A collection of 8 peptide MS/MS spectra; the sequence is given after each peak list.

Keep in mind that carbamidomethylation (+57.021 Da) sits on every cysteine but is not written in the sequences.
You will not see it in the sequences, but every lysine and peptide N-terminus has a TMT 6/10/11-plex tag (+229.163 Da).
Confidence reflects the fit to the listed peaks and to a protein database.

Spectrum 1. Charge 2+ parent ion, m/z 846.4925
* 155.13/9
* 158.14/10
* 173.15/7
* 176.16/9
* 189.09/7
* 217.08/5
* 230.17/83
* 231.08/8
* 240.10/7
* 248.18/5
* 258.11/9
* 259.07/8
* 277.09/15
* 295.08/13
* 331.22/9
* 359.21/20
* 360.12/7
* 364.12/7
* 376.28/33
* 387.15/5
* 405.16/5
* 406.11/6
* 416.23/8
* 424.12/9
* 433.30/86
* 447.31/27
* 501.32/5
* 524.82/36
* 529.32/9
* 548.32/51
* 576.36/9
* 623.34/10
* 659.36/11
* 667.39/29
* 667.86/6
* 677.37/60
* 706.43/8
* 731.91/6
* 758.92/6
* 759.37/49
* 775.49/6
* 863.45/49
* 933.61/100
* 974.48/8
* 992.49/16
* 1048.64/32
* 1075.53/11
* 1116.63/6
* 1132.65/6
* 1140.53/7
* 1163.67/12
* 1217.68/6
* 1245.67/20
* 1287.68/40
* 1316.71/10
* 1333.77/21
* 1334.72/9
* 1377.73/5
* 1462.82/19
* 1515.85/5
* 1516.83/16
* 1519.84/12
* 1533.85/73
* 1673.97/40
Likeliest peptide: EGLDDKEAK, probability 99%
Explained intensity: 43%
Cleavages seen: 8 of 8
From protein: Foldase protein PrsA (prsA, P60747)
Location: 159-167
Fragment assignments: [(230.17, "whole tag"), (331.22, "a1"), (359.21, "b1"), (376.28, "y1"), (416.23, "b2"), (447.31, "y2"), (501.32, "a3"), (524.82, "y5++"), (529.32, "b3"), (576.36, "y3"), (623.34, "b7++"), (667.39, "y8++"), (759.37, "b5"), (933.61, "y4"), (1048.64, "y5"), (1116.63, "b6"), (1163.67, "y6"), (1217.68, "a7"), (1245.67, "b7"), (1316.71, "b8"), (1333.77, "y8")]

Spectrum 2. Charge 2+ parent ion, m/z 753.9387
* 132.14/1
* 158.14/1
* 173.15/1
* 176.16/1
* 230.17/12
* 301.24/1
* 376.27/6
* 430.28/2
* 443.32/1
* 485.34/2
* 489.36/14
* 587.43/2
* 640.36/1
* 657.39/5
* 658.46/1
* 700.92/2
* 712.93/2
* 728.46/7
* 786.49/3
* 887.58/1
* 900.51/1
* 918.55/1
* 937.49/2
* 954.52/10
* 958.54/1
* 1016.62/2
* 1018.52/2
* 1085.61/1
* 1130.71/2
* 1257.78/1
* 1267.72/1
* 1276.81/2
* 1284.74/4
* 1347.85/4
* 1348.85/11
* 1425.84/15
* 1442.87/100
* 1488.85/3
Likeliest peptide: VRGDVM[Oxidation]DLK, probability 90%
Explained intensity: 25%
Cleavages seen: 4 of 8
From protein: L-lactate dehydrogenase 1 (ldh1, P65255)
Location: 44-52
Fragment assignments: [(230.17, "whole tag"), (301.24, "a1"), (376.27, "y1"), (485.34, "b2"), (489.36, "y2"), (640.36, "b4-NH3"), (657.39, "b4"), (786.49, "y5-CH4SO"), (954.52, "b7-CH4SO"), (958.54, "y7-CH4SO"), (1018.52, "b7")]

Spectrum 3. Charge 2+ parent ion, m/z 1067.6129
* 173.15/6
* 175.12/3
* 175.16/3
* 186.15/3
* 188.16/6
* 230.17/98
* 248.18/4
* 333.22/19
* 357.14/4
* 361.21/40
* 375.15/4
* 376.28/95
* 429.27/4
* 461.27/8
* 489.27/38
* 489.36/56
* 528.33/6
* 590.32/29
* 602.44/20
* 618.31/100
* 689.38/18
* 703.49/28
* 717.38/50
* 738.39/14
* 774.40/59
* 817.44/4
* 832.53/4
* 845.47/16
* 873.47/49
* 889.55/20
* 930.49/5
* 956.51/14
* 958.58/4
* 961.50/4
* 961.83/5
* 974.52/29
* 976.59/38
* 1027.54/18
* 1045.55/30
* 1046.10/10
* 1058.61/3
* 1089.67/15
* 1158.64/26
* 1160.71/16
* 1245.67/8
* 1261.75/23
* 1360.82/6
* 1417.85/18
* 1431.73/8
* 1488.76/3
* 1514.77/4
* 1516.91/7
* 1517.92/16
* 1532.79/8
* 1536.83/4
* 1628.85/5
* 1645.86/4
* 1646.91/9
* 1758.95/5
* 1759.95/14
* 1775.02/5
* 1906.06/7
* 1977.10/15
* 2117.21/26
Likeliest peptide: MQEVGVTAISGETIIK, probability 99%
Explained intensity: 85%
Cleavages seen: 15 of 15
From protein: Alanine dehydrogenase 1 (ald1, P63478)
Location: 105-120
Fragment assignments: [(230.17, "whole tag"), (333.22, "a1"), (361.21, "b1"), (375.15, "int. SGET"), (376.28, "y1"), (461.27, "a2"), (489.27, "b2"), (489.36, "y2"), (590.32, "a3"), (602.44, "y3"), (618.31, "b3"), (689.38, "a4"), (703.49, "y4"), (717.38, "b4"), (774.40, "b5"), (832.53, "y5"), (845.47, "a6"), (873.47, "b6"), (889.55, "y6"), (956.51, "b7-H2O"), (958.58, "y7-H2O"), (974.52, "b7"), (976.59, "y7"), (1027.54, "b8-H2O"), (1045.55, "b8"), (1058.61, "precursor-H2O++"), (1089.67, "y8"), (1158.64, "b9"), (1160.71, "y9"), (1245.67, "b10"), (1261.75, "y10"), (1360.82, "y11"), (1417.85, "y12"), (1431.73, "b12"), (1514.77, "b13-H2O"), (1516.91, "y13"), (1532.79, "b13"), (1645.86, "b14"), (1758.95, "b15")]

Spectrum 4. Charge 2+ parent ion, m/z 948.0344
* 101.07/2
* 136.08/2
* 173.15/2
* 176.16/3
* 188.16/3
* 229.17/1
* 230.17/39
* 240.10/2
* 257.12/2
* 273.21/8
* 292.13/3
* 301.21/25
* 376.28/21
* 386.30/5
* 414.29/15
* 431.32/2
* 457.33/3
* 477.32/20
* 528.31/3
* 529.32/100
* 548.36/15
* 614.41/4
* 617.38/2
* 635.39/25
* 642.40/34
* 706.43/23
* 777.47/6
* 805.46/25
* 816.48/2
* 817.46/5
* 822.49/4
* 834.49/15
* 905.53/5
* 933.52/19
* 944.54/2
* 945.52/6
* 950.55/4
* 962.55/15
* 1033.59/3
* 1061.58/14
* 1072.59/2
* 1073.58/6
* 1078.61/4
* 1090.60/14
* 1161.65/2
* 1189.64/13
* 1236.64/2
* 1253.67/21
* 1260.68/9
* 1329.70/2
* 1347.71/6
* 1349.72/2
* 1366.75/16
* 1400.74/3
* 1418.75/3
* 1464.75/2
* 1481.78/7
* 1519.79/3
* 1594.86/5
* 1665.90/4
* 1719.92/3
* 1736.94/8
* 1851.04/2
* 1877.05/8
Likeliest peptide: ALDIYQQQASATK, probability 99%
Explained intensity: 91%
Cleavages seen: 12 of 12
Fragment assignments: [(101.07, "immonium Q"), (136.08, "immonium Y"), (230.17, "whole tag"), (257.12, "int. QQ"), (273.21, "a1"), (292.13, "int. YQ"), (301.21, "b1"), (376.28, "y1"), (386.30, "a2"), (414.29, "b2"), (477.32, "y2"), (529.32, "b3"), (548.36, "y3"), (614.41, "a4"), (617.38, "y4-H2O"), (635.39, "y4"), (642.40, "b4"), (706.43, "y5"), (777.47, "a5"), (805.46, "b5"), (816.48, "y6-H2O"), (817.46, "y6-NH3"), (834.49, "y6"), (905.53, "a6"), (933.52, "b6"), (944.54, "y7-H2O"), (945.52, "y7-NH3"), (962.55, "y7"), (1033.59, "a7"), (1061.58, "b7"), (1072.59, "y8-H2O"), (1073.58, "y8-NH3"), (1090.60, "y8"), (1161.65, "a8"), (1189.64, "b8"), (1236.64, "y9-NH3"), (1253.67, "y9"), (1260.68, "b9"), (1329.70, "b10-H2O"), (1347.71, "b10"), (1349.72, "y10-NH3"), (1366.75, "y10"), (1400.74, "b11-H2O"), (1418.75, "b11"), (1464.75, "y11-NH3"), (1481.78, "y11"), (1519.79, "b12"), (1594.86, "y12")]

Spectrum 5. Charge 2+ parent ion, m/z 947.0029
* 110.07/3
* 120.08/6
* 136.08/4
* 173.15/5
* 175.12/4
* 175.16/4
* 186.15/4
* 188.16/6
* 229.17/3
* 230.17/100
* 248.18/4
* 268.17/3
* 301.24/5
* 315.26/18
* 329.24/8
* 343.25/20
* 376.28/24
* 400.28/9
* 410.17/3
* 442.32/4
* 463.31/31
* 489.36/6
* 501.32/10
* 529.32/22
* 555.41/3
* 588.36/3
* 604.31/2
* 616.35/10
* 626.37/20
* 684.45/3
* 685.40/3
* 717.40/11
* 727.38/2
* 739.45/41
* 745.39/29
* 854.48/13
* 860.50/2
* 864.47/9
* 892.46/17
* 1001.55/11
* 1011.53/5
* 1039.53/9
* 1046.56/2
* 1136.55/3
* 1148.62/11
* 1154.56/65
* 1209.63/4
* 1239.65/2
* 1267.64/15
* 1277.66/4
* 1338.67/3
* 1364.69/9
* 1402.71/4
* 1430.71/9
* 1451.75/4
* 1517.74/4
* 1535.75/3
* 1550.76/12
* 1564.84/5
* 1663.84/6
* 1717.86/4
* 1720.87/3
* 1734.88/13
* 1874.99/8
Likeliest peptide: LGESEFFDLYSK, probability 99%
Explained intensity: 81%
Cleavages seen: 11 of 11
From protein: Protein translocase subunit SecA 2 (secA2, Q99QY9)
Location: 380-391
Fragment assignments: [(120.08, "immonium F"), (136.08, "immonium Y"), (230.17, "whole tag"), (315.26, "a1"), (343.25, "b1"), (376.28, "y1"), (400.28, "b2"), (410.17, "int. FFD"), (463.31, "y2"), (501.32, "a3"), (529.32, "b3"), (588.36, "a4"), (616.35, "b4"), (626.37, "y3"), (717.40, "a5"), (727.38, "b5-H2O"), (739.45, "y4"), (745.39, "b5"), (854.48, "y5"), (864.47, "a6"), (892.46, "b6"), (1001.55, "y6"), (1011.53, "a7"), (1039.53, "b7"), (1136.55, "b8-H2O"), (1148.62, "y7"), (1154.56, "b8"), (1239.65, "a9"), (1267.64, "b9"), (1277.66, "y8"), (1364.69, "y9"), (1402.71, "a10"), (1430.71, "b10"), (1517.74, "b11"), (1550.76, "y11")]

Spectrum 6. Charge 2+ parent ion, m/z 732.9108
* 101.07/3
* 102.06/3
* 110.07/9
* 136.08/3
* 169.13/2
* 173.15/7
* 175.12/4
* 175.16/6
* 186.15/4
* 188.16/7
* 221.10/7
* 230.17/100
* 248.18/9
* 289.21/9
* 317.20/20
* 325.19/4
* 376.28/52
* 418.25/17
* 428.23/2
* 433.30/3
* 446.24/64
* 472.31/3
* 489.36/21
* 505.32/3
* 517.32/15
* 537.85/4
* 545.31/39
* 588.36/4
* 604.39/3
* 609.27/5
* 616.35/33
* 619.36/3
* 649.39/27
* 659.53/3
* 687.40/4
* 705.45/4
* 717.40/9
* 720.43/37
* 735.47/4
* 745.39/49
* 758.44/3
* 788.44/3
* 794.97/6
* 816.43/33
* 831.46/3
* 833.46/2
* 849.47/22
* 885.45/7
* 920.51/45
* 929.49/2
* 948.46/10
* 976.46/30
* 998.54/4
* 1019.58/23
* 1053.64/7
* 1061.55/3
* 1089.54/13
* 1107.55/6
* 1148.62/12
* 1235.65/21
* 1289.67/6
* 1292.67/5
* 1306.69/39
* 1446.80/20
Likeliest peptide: SEVAEACLK, probability 99%
Explained intensity: 75%
Cleavages seen: 8 of 8
Fragment assignments: [(102.06, "immonium E"), (230.17, "whole tag"), (289.21, "a1"), (317.20, "b1"), (376.28, "y1"), (418.25, "a2"), (428.23, "b2-H2O"), (446.24, "b2"), (489.36, "y2"), (517.32, "a3"), (545.31, "b3"), (588.36, "a4"), (616.35, "b4"), (649.39, "y3"), (717.40, "a5"), (720.43, "y4"), (745.39, "b5"), (788.44, "a6"), (816.43, "b6"), (831.46, "y5-H2O"), (849.47, "y5"), (920.51, "y6"), (948.46, "a7"), (976.46, "b7"), (1019.58, "y7"), (1061.55, "a8"), (1089.54, "b8"), (1148.62, "y8")]

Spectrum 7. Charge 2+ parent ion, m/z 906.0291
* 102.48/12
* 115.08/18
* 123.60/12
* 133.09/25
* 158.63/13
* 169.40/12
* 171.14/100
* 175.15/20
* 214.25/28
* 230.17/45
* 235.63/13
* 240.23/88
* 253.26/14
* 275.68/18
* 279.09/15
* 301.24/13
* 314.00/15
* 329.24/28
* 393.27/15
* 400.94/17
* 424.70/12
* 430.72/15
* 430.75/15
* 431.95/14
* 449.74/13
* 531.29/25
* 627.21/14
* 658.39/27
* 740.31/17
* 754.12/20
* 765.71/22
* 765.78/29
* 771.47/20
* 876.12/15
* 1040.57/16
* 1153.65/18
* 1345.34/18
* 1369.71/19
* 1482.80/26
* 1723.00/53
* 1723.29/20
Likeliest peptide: VLTDILPAIDNIER, probability 90%
Explained intensity: 25%
Cleavages seen: 5 of 13
From protein: Protein GrpE (grpE, P63191)
Location: 106-119
Fragment assignments: [(230.17, "whole tag"), (301.24, "a1"), (329.24, "b1"), (531.29, "y4"), (658.39, "b4"), (771.47, "b5"), (1040.57, "y9"), (1153.65, "y10"), (1369.71, "y12"), (1482.80, "y13")]

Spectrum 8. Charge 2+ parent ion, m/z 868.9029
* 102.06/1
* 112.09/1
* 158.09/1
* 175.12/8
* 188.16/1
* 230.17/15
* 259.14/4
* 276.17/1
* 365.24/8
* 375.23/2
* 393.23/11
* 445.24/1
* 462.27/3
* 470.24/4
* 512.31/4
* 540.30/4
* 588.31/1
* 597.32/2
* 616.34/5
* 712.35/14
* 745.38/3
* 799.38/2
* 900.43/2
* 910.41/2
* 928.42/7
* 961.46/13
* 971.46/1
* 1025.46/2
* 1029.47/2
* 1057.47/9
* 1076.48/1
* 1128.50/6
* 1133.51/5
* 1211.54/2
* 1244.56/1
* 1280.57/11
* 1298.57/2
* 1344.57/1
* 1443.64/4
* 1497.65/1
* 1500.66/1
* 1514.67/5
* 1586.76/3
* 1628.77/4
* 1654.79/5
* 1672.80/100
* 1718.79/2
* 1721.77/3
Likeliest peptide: YFGDSEEAM[Oxidation]SVTR, probability 99%
Explained intensity: 54%
Cleavages seen: 12 of 12
Fragment assignments: [(102.06, "immonium E"), (112.09, "immonium R-NH3"), (158.09, "y1-NH3"), (175.12, "y1"), (230.17, "whole tag"), (259.14, "y2-NH3"), (276.17, "y2"), (365.24, "a1"), (375.23, "y3"), (393.23, "b1"), (445.24, "y4-NH3"), (462.27, "y4"), (512.31, "a2"), (540.30, "b2"), (597.32, "b3"), (616.34, "y6-CH4SO"), (712.35, "b4"), (745.38, "y7-CH4SO"), (799.38, "b5"), (900.43, "a6"), (910.41, "b6-H2O"), (928.42, "b6"), (961.46, "y9-CH4SO"), (1025.46, "y9"), (1029.47, "a7"), (1057.47, "b7"), (1076.48, "y10-CH4SO"), (1128.50, "b8"), (1133.51, "y11-CH4SO"), (1211.54, "b9-CH4SO"), (1280.57, "y12-CH4SO"), (1298.57, "b10-CH4SO"), (1344.57, "y12"), (1443.64, "b11-H2O")]

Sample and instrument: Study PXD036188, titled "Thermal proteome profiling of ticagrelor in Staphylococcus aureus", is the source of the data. The biological material was derived from Staphylococcus aureus. Two-dimensional thermal proteome profiling (temperature and ticagrelor concentration) was used to find proteins whose stability or abundance changes when Staphylococcus aureus lysate or live cells are exposed to the antiplatelet drug ticagrelor. This was part of a study of drug combinations in Gram-positive bacteria, where ticagrelor synergised with cationic antibiotics. The protease here was trypsin. These spectra were measured on Q Exactive.